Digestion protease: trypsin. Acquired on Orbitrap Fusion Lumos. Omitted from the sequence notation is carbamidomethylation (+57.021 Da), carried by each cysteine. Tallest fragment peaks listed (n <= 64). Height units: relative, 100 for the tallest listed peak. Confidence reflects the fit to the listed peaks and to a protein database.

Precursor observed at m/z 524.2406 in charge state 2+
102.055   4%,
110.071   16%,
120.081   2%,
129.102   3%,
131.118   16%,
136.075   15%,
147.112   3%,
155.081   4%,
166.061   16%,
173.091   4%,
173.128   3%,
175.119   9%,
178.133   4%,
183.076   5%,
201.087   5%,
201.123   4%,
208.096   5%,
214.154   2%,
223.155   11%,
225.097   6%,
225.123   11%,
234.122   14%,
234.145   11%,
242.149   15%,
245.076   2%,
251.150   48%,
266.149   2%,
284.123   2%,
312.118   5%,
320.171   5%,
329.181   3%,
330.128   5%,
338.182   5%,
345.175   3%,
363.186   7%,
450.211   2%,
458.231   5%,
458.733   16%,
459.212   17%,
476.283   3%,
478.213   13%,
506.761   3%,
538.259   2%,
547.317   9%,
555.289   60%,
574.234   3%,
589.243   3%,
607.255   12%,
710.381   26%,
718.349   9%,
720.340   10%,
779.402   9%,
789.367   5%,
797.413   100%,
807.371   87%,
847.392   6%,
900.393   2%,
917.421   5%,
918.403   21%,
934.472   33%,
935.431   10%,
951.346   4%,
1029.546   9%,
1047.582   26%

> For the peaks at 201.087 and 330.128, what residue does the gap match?
A gap of 129.041 fits glutamate (E), residue mass 129.043.

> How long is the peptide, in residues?
Length: 9 residues.

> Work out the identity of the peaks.
m/z 175.12: y(1)
m/z 458.23: y(4)
m/z 555.29: y(5)
m/z 718.35: y(6)
m/z 847.39: y(7)
m/z 201.09: b(2)
m/z 330.13: b(3)
m/z 538.26: y(5)-NH3
m/z 183.08: b(2)-H2O
m/z 312.12: b(3)-H2O
m/z 102.06: a(1)
m/z 173.09: a(2)
m/z 136.08: immonium Y

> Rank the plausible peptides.
EAEYPGPER
How sure: 99%